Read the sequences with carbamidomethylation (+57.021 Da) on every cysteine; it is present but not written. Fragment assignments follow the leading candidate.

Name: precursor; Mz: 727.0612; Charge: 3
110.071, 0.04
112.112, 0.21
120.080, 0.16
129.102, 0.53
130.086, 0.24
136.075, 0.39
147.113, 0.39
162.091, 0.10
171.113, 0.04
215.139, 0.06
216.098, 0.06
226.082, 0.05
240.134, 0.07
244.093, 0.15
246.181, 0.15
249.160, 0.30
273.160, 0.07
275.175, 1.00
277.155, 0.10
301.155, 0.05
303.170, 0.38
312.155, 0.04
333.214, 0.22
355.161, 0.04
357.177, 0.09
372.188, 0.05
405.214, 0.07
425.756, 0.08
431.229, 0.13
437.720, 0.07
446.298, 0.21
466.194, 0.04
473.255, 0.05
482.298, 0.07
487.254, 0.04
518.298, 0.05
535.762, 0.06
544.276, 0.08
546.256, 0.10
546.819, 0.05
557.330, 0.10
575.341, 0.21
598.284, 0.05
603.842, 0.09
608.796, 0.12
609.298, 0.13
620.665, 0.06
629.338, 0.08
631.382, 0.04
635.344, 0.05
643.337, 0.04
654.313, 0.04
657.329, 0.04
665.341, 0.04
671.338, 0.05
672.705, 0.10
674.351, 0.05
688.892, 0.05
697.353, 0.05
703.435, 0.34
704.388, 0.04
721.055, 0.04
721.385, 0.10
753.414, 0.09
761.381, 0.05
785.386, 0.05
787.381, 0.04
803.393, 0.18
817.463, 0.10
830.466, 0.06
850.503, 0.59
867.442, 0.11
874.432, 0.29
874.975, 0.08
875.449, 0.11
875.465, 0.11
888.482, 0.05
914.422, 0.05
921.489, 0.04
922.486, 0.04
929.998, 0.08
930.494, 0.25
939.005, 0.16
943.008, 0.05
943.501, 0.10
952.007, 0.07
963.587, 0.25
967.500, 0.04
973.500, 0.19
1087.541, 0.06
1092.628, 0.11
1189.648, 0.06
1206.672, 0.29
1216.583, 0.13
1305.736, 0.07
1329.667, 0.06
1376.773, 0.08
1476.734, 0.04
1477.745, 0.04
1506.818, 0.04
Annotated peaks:
147.113,y1
246.181,y2
333.214,y3
446.298,y4
575.341,y5
703.435,y6
850.503,y7
425.756,y7²⁺
963.587,y8
482.298,y8²⁺
1092.628,y9
546.819,y9²⁺
1206.672,y10
603.842,y10²⁺
1305.736,y11
1376.773,y12
688.892,y12²⁺
753.414,y13²⁺
817.463,y14²⁺
874.975,y15²⁺
939.005,y16²⁺
303.170,b2
431.229,b3
546.256,b4
674.351,b5
803.393,b6
874.432,b7
437.720,b7²⁺
973.500,b8
487.254,b8²⁺
1087.541,b9
544.276,b9²⁺
1216.583,b10
608.796,b10²⁺
1329.667,b11
665.341,b11²⁺
1476.734,b12
867.442,b14²⁺
967.500,b16²⁺
129.102,y1-H2O
130.086,y1-NH3
215.139,y4-NH3²⁺
557.330,y5-H2O
1189.648,y10-NH3
929.998,y16-H2O²⁺
930.494,y16-NH3²⁺
657.329,b5-NH3
785.386,b6-H2O
535.762,b9-NH3²⁺
162.091,a1
275.175,a2
721.055,p-H2O³⁺
721.385,p-NH3³⁺
171.113,internal AV
216.098,internal QD-CO
244.093,internal QD
357.177,internal LQD
372.188,internal QDK
405.214,internal FKE
518.298,internal ELFK
120.080,F immonium
136.075,Y immonium
609.298,b10²⁺+i
1477.745,b12+i
Match: (+26.02)-YLQDKEAVNELFKEISVK - more likely than not

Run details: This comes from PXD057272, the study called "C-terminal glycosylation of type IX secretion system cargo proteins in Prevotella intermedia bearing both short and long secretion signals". This one is from Prevotella intermedia ATCC 25611 = DSM 20706. Sample conditions: strain: ATCC 25611; medium: brain-heart infusion and tryptic soy broth with hemin, vitamin K and cysteine; time: 24 h growth. Peptides were produced with trypsin as the protease. The data come from Orbitrap Fusion Lumos.